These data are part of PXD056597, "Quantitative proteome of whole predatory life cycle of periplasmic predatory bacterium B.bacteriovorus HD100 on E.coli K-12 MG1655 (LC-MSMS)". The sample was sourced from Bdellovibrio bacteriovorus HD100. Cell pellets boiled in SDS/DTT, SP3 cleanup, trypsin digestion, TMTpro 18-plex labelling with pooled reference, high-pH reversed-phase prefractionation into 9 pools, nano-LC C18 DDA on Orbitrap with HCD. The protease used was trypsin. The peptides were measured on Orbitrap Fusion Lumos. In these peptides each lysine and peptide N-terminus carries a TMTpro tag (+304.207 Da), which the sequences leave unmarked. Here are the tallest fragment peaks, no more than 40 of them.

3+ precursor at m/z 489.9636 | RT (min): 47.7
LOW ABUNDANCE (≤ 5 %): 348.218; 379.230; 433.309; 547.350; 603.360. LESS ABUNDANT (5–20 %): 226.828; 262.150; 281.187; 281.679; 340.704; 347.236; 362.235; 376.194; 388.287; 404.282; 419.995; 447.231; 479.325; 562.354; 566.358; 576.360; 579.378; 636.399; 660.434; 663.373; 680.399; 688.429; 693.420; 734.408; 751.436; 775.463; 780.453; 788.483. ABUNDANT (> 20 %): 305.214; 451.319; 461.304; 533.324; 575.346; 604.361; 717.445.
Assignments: y1 +K at 451.319, y2 +Q at 579.378, y3 +G at 636.399, y4 +G at 693.420, y5 +S at 780.453, b1 +G at 362.235, b2 +V at 461.304, b3 +N at 575.346, b4 +L at 688.429, b5 +S at 775.463, y2-NH3 at 562.354, y2-NH3^2+ at 281.679, a2 at 433.309, a3 at 547.350, a4 at 660.434, whole tag at 305.214
Proposed peptide: GVNLSGGQK
Reliability: 99%
Modified residues: only the fixed ones
Chemical formula: C51[13C]14H112N14[15N]4O19
Monoisotopic mass: 1466.8702 Da
Precursor neutral mass: 1466.869 Da